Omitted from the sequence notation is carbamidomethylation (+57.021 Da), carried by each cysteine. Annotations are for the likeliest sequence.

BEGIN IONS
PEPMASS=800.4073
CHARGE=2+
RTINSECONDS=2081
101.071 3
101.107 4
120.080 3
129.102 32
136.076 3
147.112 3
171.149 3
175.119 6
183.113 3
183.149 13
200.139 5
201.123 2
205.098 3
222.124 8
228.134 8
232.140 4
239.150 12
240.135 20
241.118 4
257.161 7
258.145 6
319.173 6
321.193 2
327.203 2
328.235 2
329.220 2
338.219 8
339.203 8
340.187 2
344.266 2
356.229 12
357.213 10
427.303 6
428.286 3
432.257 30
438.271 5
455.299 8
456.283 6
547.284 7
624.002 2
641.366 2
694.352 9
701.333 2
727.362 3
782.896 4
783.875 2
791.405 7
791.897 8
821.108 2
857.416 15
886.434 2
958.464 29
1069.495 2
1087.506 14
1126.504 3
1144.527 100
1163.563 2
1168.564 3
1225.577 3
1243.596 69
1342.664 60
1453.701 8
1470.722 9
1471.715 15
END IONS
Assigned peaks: 175.119 y1 +R, 232.140 y2 +G, 319.173 y3 +S, 432.257 y4 +L, 547.284 y5 +D, 694.352 y6 +F, 857.416 y7 +Y, 958.464 y8 +T, 1087.506 y9 +E, 1144.527 y10 +G, 1243.596 y11 +V, 1342.664 y12 +V, 1470.722 y13 +Q, 257.161 b2 +KQ, 356.229 b3 +V, 455.299 b4 +V, 641.366 b6 +GE, 1069.495 y9-H2O, 1225.577 y11-H2O, 1453.701 y13-NH3, 239.150 b2-H2O, 240.135 b2-NH3, 338.219 b3-H2O, 339.203 b3-NH3, 438.271 b4-NH3, 101.107 a1, 328.235 a3, 427.303 a4, 791.405 p-NH3^2, 183.113 internal LS-H2O, 200.139 internal QV-CO, 201.123 internal LS, 228.134 internal QV, 258.145 internal LSG, 327.203 internal QVV, 101.071 Q immonium, 120.080 F immonium, 136.076 Y immonium, 1471.715 y13 isotope
Candidate peptides: {"KQVVGETYFDLSGR selected as M+1": 0.85, "KQ(deam)VVGETYFDLSGR": 0.05}
PTMs: none
Explained intensity: 80%
Measured neutral mass: 1598.800 Da (M+1 peak)
Stretches of unproven order: none

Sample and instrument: organism=Prevotella intermedia ATCC 25611 = DSM 20706. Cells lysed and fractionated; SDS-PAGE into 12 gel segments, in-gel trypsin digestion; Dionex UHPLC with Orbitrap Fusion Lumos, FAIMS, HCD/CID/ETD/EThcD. Conditions of this sample: strain: ATCC 25611. Proteolytic enzyme: trypsin. Run on Orbitrap Fusion Lumos.